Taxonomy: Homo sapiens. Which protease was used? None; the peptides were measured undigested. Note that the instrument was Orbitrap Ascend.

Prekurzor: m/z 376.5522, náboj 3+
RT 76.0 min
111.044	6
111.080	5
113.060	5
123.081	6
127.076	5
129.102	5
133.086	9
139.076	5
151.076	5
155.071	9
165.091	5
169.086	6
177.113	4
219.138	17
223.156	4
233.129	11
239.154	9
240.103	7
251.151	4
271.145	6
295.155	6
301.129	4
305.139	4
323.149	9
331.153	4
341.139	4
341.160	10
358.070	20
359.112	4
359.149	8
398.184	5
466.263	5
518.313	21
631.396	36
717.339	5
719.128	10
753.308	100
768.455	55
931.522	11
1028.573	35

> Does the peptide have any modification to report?
The answer is no.

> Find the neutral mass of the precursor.
It is 1126.635 Da, since (m/z − 1.00728) × 3 gives that value.

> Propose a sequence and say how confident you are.
VPYHIMRVL [firm]

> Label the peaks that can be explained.
398.184 (internal-PYH); 466.263 (y7++); 518.313 (y4); 631.396 (y5); 768.455 (y6); 931.522 (y7); 1028.573 (y8)

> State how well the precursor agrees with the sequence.
Calculated m/z: 376.5513; error: +2.3 ppm.

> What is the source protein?
P2Y purinoceptor 11 (P2RY11, Q96G91), residues 262 to 270.

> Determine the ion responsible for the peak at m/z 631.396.
m/z 631.396 is identified as y5, representing the last 5 residues (IMRVL), charge 1+.

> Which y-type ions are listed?
y4, y5, y6, y7 and y8.